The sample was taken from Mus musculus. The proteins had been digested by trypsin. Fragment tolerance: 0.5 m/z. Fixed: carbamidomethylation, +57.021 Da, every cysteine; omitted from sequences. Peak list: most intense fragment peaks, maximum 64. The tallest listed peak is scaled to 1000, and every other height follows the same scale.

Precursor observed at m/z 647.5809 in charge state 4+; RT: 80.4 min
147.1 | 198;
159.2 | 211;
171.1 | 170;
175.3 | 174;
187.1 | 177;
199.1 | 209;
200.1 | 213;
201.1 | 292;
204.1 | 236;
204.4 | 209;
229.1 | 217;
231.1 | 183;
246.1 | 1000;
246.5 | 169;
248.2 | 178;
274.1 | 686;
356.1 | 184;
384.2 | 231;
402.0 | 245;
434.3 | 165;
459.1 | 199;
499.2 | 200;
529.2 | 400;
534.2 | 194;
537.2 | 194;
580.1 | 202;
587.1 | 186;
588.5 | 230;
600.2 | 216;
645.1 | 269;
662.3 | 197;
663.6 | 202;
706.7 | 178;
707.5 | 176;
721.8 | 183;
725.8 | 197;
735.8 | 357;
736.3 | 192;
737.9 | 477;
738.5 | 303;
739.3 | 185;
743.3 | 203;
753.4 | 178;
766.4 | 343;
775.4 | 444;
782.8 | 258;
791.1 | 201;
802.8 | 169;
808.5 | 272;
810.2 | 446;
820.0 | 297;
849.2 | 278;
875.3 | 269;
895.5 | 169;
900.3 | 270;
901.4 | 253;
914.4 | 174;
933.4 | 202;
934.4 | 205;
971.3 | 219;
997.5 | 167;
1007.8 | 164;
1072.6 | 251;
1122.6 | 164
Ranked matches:
1. CLVEKGDVAFMKHPTVLQNTDGK (confidence 0.99)
Intensity explained: 27%
Cleavages seen: 10 of 22
Organism: Mus musculus
Neutral mass: 2586.294 Da
Residues whose order the peaks leave open: V3-D7, V8-A9, F10-H13, P14-V16, N19-D21
Marked peaks: a2 at 246.1, b2 at 274.1, y22+++ at 810.2, y7 at 775.4, y14++ at 808.5, y10 at 1072.6, b7++ at 402.0, y2 at 204.1, y1 at 147.1, y6 at 662.3, y5 at 534.2, y2-NH3 or b3++ at 187.1